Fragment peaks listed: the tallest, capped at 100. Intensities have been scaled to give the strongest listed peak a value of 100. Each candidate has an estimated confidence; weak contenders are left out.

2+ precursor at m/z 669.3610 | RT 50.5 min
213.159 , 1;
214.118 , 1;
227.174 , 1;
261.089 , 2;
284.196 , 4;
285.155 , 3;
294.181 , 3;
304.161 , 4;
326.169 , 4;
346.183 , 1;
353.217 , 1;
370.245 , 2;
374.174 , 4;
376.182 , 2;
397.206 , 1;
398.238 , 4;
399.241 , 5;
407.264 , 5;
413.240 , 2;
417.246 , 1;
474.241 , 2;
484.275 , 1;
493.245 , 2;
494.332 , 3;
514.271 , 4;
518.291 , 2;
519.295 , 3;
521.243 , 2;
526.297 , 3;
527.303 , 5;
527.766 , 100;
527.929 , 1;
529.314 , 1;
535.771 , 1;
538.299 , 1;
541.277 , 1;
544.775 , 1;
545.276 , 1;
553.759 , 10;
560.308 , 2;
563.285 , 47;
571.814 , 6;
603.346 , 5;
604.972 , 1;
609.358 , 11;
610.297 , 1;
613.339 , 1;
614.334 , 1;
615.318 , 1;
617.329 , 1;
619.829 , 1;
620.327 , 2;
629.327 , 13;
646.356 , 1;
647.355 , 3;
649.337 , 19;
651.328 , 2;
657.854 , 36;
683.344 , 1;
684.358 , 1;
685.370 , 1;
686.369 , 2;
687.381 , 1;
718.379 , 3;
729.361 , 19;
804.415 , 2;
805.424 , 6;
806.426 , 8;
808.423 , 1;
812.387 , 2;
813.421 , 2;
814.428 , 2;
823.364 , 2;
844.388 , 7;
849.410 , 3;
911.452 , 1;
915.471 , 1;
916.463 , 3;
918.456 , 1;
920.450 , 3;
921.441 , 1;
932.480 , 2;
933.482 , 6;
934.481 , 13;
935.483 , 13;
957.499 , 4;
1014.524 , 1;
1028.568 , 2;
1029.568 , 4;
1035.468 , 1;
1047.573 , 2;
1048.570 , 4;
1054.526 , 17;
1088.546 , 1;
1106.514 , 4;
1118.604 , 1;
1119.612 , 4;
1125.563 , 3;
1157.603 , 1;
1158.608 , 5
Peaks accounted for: y4 346.18; y6 474.24; y7 545.28; y9 729.36; y10 844.39; y12 1054.53; y12^2 527.77; y13 1125.56; y13^2 563.29; y14^2 619.83; b2 213.16; b3 284.20; b5 494.33; b6 609.36; int PID 326.17; int APID 397.21
First choice: VLAPIDPSAGAGGGR (confidence 99%)
PTMs: none | Precursor mass error: -1.8 ppm | Share of listed intensity explained: 43% | Backbone bonds with an ion: 8 of 14 | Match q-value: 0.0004 | Measured neutral mass: 1336.707 Da | Order not shown by the fragments: P4-I5, P7-S8, G10-A11, G12-R15

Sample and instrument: Proteins were proteolysed with trypsin. How were the spectra acquired? On LTQ Orbitrap Velos, using CID.